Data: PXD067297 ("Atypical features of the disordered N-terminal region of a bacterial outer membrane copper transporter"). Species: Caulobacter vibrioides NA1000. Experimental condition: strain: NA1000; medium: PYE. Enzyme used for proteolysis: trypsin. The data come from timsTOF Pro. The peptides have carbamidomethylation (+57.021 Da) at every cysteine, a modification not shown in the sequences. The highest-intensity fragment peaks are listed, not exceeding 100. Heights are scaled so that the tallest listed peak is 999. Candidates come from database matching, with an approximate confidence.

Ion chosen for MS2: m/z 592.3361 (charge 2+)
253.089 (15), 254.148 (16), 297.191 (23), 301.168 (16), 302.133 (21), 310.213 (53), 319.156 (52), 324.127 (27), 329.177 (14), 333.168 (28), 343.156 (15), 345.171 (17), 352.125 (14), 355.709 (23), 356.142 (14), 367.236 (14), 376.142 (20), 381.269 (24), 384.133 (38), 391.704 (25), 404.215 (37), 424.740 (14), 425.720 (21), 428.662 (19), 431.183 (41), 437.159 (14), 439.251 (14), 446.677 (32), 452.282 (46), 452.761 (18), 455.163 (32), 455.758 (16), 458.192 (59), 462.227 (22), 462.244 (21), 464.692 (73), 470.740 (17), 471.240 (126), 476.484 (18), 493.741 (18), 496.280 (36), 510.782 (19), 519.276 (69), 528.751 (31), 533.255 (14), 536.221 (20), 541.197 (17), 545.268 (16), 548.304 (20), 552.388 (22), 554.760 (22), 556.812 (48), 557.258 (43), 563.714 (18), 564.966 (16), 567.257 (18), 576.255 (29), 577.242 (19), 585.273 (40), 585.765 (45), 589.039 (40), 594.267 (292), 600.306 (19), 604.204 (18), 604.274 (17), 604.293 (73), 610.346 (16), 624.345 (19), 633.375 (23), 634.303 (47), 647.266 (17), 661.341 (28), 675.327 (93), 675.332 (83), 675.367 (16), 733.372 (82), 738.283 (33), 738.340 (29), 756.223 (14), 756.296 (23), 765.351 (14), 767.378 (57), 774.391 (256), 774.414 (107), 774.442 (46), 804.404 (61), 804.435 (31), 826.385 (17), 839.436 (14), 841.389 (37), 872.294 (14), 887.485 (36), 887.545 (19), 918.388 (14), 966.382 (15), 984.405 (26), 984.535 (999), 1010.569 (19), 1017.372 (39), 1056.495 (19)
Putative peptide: AKPIVAAQ[Deamidated]ADAK
Conf.: 90%
Monoisotopic mass: 1182.6608 Da | Precursor error: -2.7 ppm | Matched intensity: 38% | Taxon: Caulobacter vibrioides | Precursor neutral mass: 1182.658 Da | Order not shown by the fragments: A9-A11
Fragment annotation: y10 (984.535), y8 (774.391), y7 (675.332), y6 (604.293), b11^2 (519.276), internal PIV (310.213), y11^2 (556.812), y4 (404.215), y9 (887.485), b3 (297.191), y11-NH3^2 (548.304), b11-NH3^2 (510.782), y5 (533.255)